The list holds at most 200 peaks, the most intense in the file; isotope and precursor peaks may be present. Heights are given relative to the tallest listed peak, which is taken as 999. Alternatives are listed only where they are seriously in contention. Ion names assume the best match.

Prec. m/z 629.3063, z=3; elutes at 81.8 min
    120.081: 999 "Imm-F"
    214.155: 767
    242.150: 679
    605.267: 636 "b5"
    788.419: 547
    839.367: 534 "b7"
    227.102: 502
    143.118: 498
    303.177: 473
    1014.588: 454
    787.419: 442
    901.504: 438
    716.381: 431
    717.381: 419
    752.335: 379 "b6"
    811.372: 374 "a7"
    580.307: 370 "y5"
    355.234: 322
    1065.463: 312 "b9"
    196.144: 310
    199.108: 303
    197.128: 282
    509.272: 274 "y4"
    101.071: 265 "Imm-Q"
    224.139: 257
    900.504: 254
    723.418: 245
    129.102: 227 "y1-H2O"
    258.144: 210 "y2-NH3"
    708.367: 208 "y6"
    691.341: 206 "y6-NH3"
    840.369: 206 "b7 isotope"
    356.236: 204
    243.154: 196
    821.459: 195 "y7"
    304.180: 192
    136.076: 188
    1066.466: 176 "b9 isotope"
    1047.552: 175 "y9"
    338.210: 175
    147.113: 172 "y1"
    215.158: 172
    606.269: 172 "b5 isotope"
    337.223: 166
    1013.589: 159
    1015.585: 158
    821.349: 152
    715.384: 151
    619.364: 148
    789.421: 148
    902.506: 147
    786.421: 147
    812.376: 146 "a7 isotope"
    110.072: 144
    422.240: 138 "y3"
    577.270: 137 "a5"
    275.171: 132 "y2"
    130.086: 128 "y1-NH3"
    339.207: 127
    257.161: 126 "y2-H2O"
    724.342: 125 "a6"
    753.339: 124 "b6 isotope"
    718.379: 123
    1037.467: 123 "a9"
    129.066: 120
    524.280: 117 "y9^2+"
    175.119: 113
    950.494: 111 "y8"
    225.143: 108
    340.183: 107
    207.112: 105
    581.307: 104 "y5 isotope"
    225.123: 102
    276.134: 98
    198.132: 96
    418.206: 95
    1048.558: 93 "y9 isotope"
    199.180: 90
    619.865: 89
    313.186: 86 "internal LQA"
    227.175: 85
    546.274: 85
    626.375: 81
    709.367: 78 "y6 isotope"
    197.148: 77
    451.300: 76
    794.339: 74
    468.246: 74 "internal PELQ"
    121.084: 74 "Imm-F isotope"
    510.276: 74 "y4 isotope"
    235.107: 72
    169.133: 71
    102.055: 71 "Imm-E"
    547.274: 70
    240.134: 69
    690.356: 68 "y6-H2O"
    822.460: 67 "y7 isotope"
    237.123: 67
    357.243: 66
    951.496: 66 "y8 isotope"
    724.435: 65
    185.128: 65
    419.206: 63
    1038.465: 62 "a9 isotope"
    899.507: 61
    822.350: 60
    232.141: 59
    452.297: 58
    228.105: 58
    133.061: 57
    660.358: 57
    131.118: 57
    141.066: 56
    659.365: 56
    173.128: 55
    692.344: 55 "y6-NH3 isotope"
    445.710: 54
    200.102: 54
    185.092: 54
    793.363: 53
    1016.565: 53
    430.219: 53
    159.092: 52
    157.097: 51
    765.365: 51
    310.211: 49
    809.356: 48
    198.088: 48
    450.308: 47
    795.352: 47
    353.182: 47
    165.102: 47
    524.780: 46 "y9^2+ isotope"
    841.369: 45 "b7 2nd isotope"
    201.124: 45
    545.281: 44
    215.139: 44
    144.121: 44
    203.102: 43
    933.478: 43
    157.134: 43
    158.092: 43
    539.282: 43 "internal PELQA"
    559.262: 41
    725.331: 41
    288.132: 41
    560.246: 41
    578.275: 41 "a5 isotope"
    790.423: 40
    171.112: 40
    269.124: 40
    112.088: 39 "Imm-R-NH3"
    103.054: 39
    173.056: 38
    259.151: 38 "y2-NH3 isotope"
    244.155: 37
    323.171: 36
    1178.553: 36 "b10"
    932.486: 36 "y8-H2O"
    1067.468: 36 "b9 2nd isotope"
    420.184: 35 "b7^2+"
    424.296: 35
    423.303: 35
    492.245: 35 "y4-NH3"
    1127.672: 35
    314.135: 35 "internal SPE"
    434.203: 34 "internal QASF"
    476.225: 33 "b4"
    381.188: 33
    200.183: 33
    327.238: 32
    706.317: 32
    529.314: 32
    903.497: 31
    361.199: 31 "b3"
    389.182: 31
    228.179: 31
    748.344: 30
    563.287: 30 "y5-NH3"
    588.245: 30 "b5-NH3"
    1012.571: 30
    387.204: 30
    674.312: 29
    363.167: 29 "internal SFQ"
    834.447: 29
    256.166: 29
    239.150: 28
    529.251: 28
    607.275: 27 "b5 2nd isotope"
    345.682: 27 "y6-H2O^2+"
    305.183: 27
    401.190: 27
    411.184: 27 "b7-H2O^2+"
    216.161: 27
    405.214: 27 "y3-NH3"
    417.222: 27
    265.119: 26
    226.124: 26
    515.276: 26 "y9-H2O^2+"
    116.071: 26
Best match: RFGS[Formyl]EFSPELQASFQK
Confidence: 0.55
Could also be: RFGSEFS[Formyl]PELQASFQK (0.15); [Formyl]-RFGSEFSPELQASFQK (0.15)
The doubt is over which residue is modified.
Observed mass: 1884.897 Da

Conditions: Organisms in this study: Homo sapiens and Mus musculus. Recorded for this sample: strain: Pan02 (pancreatic cancer cell line); material: exosomes from cell culture supernatant; extract: sequential ultracentrifugation, tryptic digest. Protease used: trypsin. Precursor fragmentation: HCD.